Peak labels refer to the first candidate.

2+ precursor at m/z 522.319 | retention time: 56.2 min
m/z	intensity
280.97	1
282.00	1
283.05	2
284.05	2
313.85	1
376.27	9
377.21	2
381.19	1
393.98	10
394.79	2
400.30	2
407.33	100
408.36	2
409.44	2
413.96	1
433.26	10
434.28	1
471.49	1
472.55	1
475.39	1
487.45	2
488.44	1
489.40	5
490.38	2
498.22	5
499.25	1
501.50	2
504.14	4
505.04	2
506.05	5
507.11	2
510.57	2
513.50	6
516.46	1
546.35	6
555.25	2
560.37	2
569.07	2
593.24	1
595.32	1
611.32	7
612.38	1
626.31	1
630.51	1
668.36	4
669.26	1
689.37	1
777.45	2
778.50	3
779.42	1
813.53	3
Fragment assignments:
ion	m/z
y1	376.27
y2	433.26
y3	546.35
y6	813.53
y6^2+	407.33
b5	498.22
b6	611.32
b7	668.36
y1 M+1	377.21
y2 M+1	434.28
b5 M+1	499.25
b6 M+1	612.38
b7 M+1	669.26
Candidates:
1. TEPGLLGK[+229.1629] [very high]
Mods: a TMT 6/10/11-plex tag on K8
Elemental formula: C44[13C]4H83N10[15N]O14
Explained intensity: 64%
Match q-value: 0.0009
Source protein: G protein-regulated inducer of neurite outgrowth 1 (GPRIN1, Q7Z2K8)
Species: Homo sapiens
Observed mass: 1042.623 Da

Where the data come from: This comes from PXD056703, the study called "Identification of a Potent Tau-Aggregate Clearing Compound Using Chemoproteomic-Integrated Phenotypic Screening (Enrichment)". The sample analysed here came from Homo sapiens. Conditions of this sample: strain: SH-SY5Y; material: cell lysate; extract: streptavidin enrichment of probe-labelled proteins. The peptides result from digestion with trypsin. The mass spectrometer used was Orbitrap Fusion Lumos, with CID as the fragmentation method. Fragments were measured at unit resolution, so match them within 0.5 m/z.